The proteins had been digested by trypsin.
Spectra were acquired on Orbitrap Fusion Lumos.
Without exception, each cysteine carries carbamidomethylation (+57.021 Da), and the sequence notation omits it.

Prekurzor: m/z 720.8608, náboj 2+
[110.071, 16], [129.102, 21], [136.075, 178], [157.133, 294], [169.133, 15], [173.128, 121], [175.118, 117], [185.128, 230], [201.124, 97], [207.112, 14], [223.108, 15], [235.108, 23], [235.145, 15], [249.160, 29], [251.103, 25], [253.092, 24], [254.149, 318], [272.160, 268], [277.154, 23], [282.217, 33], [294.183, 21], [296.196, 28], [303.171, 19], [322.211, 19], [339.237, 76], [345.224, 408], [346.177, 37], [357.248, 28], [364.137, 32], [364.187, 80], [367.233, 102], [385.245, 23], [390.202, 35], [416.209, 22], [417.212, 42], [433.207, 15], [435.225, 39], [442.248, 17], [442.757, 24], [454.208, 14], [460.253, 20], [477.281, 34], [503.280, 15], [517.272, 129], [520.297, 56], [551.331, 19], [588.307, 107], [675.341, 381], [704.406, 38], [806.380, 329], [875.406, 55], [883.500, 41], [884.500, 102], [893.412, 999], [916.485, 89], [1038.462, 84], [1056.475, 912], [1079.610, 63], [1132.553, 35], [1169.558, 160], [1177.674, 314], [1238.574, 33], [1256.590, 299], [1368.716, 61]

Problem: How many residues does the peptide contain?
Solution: 14 residues long.

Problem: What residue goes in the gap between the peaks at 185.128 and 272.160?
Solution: Measured gap 87.032 versus residue mass 87.032: a match to serine (S).

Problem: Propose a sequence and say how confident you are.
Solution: ALSLYSMSAGDGLR
Confidence: very high, 99%
Other possibilities: none in contention

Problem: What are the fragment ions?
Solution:
175.118 y1
345.224 y3
460.253 y4
517.272 y5
588.307 y6
675.341 y7
806.380 y8
893.412 y9
1056.475 y10
1169.558 y11
1256.590 y12
185.128 b2
272.160 b3
385.245 b4
875.406 y9-H2O
1038.462 y10-H2O
1238.574 y12-H2O
254.149 b3-H2O
367.233 b4-H2O
157.133 a2
357.248 a4
173.128 internal LS-CO
201.124 internal LS
223.108 internal YS-CO
249.160 internal LY-CO
251.103 internal YS
277.154 internal LY
346.177 internal SLY-H2O
364.187 internal SLY
136.075 imm(Y)

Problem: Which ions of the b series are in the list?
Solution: b2, b3 and b4.

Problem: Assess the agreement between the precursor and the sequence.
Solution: Calculation gives m/z 720.8612, hence an error of -0.6 ppm.

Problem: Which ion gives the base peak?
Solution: m/z 893.412 corresponds to y9, i.e. the last 9 residues (SMSAGDGLR), charge 1+.